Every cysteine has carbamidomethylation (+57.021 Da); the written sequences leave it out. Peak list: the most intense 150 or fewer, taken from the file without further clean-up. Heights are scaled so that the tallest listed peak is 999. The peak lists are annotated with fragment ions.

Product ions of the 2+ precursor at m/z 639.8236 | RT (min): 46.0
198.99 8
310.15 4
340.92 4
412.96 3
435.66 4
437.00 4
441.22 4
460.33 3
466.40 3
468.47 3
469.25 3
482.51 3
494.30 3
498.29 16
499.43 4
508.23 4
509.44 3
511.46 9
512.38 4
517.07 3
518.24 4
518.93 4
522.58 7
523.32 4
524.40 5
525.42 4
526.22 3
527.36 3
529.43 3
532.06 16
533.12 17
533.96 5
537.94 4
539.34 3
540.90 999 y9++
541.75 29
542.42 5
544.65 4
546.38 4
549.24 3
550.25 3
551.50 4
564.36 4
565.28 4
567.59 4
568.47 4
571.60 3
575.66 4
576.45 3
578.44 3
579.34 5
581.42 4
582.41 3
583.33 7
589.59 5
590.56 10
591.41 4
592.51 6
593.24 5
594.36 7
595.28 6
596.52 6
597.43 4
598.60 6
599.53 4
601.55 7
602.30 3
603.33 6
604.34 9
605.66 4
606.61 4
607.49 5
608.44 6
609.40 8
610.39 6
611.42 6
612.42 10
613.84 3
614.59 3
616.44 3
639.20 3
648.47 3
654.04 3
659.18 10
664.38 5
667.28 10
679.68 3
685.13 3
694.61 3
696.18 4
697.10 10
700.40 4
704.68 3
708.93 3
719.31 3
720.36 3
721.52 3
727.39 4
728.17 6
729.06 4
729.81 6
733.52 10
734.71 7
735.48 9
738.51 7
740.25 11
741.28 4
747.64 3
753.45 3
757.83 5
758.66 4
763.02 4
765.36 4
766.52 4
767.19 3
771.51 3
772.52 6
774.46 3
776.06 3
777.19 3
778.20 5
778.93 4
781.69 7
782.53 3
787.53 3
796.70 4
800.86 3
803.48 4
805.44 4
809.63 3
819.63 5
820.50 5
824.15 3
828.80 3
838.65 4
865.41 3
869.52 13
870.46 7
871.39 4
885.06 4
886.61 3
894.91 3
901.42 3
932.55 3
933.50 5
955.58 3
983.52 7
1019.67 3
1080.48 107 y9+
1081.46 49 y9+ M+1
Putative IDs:
1) VVPNELEGMYK (90%)
Mods: none | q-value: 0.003 | Protein match: 60S ribosomal protein L5 (TCDM_07951, V5BHY0) | Protein positions: 205-215 | Precursor neutral mass: 1277.633 Da | Residues the ladder does not order: P3-K11

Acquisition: The sample was obtained from Trypanosoma cruzi Dm28c. Experimental condition: strain: Dm28c; treatment: pull-down bait TcSub2. The protease here was trypsin. Note that the instrument was LTQ Orbitrap XL ETD. Fragment m/z values are accurate only to about 0.5.